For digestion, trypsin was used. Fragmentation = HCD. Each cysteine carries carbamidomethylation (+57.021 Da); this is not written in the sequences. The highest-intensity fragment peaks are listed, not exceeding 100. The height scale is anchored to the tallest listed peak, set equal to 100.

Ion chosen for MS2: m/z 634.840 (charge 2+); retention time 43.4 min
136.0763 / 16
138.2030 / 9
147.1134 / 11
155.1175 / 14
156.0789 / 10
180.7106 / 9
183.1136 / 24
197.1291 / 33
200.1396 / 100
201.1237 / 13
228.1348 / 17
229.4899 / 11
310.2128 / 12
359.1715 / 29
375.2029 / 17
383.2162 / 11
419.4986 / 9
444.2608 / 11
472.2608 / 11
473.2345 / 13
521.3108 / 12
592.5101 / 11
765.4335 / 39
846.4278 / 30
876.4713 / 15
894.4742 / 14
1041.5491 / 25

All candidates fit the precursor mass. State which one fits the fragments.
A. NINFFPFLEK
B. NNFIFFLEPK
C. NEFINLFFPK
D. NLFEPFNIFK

D
Count of matched b and y ions: 3 for A, 1 for B, 3 for C and 8 for D.

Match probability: 99%
Peak identities:
- a2, 200.1396
- y6, 765.4335
- internal PFN, 359.1715
- y8, 1041.5491
- b2, 228.1348
- b3, 375.2029
- y7-H2O, 876.4713
- y7, 894.4742
- y4, 521.3108
- y6++, 383.2162
- y1, 147.1134